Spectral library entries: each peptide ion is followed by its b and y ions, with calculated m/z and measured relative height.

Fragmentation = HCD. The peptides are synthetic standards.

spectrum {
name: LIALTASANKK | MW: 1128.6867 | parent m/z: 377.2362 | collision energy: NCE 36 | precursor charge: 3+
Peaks
147.113, Intensität 25 y1+
227.175, Intensität 46 b2+
230.648, Intensität 1 y4++
274.164, Intensität 8 y5++
275.208, Intensität 53 y2+
298.213, Intensität 28 b3+
309.682, Intensität 6 y6++
360.206, Intensität 11 y7++
389.251, Intensität 48 y3+
416.748, Intensität 4 y8++
460.288, Intensität 37 y4+
547.320, Intensität 97 y5+
618.357, Intensität 74 y6+
719.405, Intensität 100 y7+
832.489, Intensität 10 y8+
903.526, Intensität 7 y9+
}

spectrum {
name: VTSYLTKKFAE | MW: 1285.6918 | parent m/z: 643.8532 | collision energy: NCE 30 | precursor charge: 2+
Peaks
148.060, Intensität 12 y1+
201.123, Intensität 47 b2+
219.098, Intensität 16 y2+
366.166, Intensität 5 y3+
451.219, Intensität 7 b4+
494.261, Intensität 19 y4+
500.279, Intensität 32 y8++
534.808, Intensität 24 b9++
543.795, Intensität 85 y9++
570.327, Intensität 16 b10++
594.319, Intensität 100 y10++
622.356, Intensität 25 y5+
723.404, Intensität 50 y6+
793.445, Intensität 6 b7+
836.488, Intensität 40 y7+
921.540, Intensität 6 b8+
999.551, Intensität 22 y8+
1068.609, Intensität 7 b9+
1086.583, Intensität 46 y9+
}

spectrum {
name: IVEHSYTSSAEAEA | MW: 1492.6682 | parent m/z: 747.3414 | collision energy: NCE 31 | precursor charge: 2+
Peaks
213.160, Intensität 21 b2+
219.098, Intensität 38 y2+
290.135, Intensität 33 y3+
415.706, Intensität 8 b7++
479.261, Intensität 29 b4+
502.738, Intensität 12 b9++
538.256, Intensität 25 b10++
566.293, Intensität 46 b5+
602.778, Intensität 42 b11++
729.357, Intensität 42 b6+
830.404, Intensität 54 b7+
917.436, Intensität 29 b8+
1004.468, Intensität 38 b9+
1075.505, Intensität 62 b10+
1204.548, Intensität 100 b11+
1275.585, Intensität 50 b12+
}

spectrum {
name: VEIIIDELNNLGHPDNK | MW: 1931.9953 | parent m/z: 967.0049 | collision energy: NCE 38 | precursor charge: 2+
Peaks
147.113, Intensität 1 y1+
229.118, Intensität 100 b2+
261.156, Intensität 14 y2+
342.202, Intensität 47 b3+
376.183, Intensität 5 y3+
455.286, Intensität 6 b4+
473.235, Intensität 31 y4+
610.294, Intensität 5 y5+
667.316, Intensität 8 y6+
780.400, Intensität 3 y7+
894.443, Intensität 5 y8+
1008.486, Intensität 4 y9+
1121.570, Intensität 2 y10+
1250.612, Intensität 2 y11+
1365.639, Intensität 3 y12+
1478.723, Intensität 2 y13+
}